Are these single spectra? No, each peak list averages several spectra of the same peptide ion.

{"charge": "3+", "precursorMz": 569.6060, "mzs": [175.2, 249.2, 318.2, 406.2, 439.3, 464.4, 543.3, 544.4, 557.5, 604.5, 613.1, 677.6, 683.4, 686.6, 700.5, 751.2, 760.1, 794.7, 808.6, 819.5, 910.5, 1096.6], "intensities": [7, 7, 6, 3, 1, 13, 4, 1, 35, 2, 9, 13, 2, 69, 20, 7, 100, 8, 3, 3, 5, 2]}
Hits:
- TSFEEWARPGHFSR (0.90)
Elemental formula: C77H107N23O22
Intensity explained: 90%
Backbone bonds with an ion: 6 of 13
Order taken from the database: T1-S2, A7-R8, P9-S13
Assigned peaks: {"y1": 175.2, "y6": 700.5, "y8^2": 464.4, "y9^2": 557.5, "y11^2": 686.6, "y12^2": 760.1, "y6-NH3": 683.4, "y8-NH3": 910.5, "y11-H2O^2": 677.6, "y13-H2O^2": 794.7, "b3-H2O": 318.2, "y10-H2O^2 or y10-NH3^2": 613.1}

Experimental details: organism=Zea mays. Ions fragmented via HCD. The fragment scans are low resolution (about ±0.5 m/z).